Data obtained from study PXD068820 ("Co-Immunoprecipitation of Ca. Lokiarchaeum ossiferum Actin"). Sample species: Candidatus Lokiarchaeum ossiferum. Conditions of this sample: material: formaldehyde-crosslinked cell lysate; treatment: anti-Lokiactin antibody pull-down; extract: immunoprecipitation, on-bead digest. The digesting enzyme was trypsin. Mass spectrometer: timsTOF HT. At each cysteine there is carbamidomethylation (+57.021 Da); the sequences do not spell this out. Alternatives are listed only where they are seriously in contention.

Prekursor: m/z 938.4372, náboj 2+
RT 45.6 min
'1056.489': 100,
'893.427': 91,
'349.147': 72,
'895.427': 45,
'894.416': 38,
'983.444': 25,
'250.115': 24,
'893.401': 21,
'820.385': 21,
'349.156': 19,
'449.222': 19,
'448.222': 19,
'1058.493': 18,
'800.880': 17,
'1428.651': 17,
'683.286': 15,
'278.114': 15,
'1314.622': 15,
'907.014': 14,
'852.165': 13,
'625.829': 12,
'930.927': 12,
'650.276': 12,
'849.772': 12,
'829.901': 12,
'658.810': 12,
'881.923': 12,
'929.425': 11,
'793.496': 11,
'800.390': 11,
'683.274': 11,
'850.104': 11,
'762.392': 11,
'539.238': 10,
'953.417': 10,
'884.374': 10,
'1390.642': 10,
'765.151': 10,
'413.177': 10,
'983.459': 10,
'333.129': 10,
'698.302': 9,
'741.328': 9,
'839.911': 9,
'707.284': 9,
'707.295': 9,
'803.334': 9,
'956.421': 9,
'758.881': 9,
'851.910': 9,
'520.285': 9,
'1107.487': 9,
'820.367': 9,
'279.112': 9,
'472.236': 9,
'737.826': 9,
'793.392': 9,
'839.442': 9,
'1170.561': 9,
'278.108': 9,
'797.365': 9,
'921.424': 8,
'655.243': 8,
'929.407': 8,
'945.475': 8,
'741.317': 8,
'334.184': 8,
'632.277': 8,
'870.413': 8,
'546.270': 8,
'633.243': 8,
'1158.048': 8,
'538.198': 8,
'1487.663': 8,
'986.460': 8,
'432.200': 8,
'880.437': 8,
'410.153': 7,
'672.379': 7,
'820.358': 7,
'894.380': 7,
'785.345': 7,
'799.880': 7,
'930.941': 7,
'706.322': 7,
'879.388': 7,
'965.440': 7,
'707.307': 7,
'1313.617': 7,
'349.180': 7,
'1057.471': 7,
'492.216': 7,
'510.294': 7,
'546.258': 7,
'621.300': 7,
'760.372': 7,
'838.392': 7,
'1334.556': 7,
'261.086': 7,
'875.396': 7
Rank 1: NYAVDSGIYPLGSCTMK, almost certain, 99%
Mods: only the fixed ones
Formula: C81H126N20O27S2
Calculated mass: 1874.8543 Da
Error: +3.0 ppm
Bonds covered: 10 of 16
Protein match: glycine dehydrogenase (aminomethyl-transferring) (NEF87_002433, A0ABY6HRK8)
Location: 65-81
Organism: Candidatus Lokiarchaeum
Measured neutral mass: 1874.860 Da
Residues whose order the peaks leave open: N1-Y2, P10-L11, G12-S13, C14-K17
Peak identities:
250.115	a2
261.086	b2-NH3
278.114	b2
349.147	b3
448.222	b4
539.238	y4
632.277	b6-H2O
633.243	b6-NH3
650.276	b6
683.286	y6
706.322	y13-NH3^2
707.295	b7
799.880	y15^2
820.385	b8
875.396	y8-H2O
893.427	y8
929.425	parent-H2O^2
965.440	b9-H2O
983.444	b9
1056.489	y9
1313.617	y12
1428.651	y13